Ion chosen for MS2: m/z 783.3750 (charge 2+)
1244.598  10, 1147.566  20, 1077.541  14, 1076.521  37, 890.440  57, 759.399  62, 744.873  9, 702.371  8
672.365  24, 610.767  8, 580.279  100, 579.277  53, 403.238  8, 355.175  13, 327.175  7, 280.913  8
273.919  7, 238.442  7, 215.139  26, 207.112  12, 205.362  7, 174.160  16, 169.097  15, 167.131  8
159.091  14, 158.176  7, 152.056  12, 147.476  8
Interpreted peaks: 672.37 is y6, 759.40 is y7 +S, 890.44 is y8 +M, 1076.52 is y9 +W, 1147.57 is y10 +A, 1244.60 is y11 +P, 207.11 is a2, 169.10 is internal PA, 355.18 is internal PAW, 159.09 is imm(W)
Top hit: AYSPAWMSPEALSR, probability 90%
Modifications: none | Molecular formula: C70H104N18O21S | Error: +0.7 ppm | Matched intensity: 46% | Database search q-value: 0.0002 | Source protein: Integrin-linked protein kinase homolog pat-4 (pat-4, Q9TZC4) | Stretches of unproven order: A1-S3, P9-R14

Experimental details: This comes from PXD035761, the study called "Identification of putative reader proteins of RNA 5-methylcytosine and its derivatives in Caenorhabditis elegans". Source organism: Caenorhabditis elegans. Experimental condition: material: whole worm lysate, RNA bait pulldown; time: gravid adult; medium: NGM plates with E. coli HB101. enzyme=trypsin. Data acquired on Q Exactive. Charge deconvolution was applied to those fragments whose charge was readable.